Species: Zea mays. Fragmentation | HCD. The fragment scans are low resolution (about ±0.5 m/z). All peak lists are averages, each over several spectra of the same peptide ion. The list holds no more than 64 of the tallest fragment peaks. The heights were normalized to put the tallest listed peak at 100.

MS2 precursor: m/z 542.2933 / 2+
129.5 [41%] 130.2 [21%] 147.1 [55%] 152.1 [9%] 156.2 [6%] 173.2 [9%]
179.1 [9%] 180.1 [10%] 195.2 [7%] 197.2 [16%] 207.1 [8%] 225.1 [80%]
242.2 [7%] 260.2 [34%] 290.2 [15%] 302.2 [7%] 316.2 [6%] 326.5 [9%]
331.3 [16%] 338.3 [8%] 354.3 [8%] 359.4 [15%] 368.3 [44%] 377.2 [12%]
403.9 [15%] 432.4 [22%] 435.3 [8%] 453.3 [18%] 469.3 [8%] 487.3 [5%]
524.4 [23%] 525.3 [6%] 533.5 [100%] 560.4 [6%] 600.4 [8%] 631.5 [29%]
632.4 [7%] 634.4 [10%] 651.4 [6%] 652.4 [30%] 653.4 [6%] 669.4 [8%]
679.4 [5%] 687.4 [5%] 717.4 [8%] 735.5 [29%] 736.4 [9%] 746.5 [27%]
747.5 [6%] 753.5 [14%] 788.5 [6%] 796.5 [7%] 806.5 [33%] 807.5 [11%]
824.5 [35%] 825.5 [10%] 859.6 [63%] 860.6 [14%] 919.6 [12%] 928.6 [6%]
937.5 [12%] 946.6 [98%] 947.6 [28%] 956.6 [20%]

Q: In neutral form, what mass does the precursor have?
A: 1082.572 Da; that is (m/z − 1.00728) times 2.

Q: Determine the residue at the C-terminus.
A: Lysine, symbol K.

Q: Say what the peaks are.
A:
147.1 → y1
260.2 → y2
331.3 → y3
432.4 → y4
560.4 → y5
631.5 → y6
316.2 → y6^2
746.5 → y7
859.6 → y8
946.6 → y9
225.1 → b2
338.3 → b3
453.3 → b4
524.4 → b5
652.4 → b6
753.5 → b7
377.2 → b7^2
824.5 → b8
937.5 → b9
469.3 → b9^2
130.2 → y1-NH3
242.2 → y2-H2O
928.6 → y9-H2O
207.1 → b2-H2O
435.3 → b4-H2O
634.4 → b6-H2O
735.5 → b7-H2O
806.5 → b8-H2O
919.6 → b9-H2O
197.2 → a2
796.5 → a8
533.5 → p-H2O^2
525.3 → b5+i
632.4 → y6+i
653.4 → b6+i
747.5 → y7+i
807.5 → b8-H2O+i
825.5 → b8+i
860.6 → y8+i
947.6 → y9+i

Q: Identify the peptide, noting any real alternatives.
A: HSLDAQTALK (99%)

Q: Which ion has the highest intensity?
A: m/z 533.5 corresponds to p-H2O^2, i.e. the whole peptide after loss of water.

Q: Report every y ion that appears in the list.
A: y1, y2, y3, y4, y5, y6, y7, y8 and y9.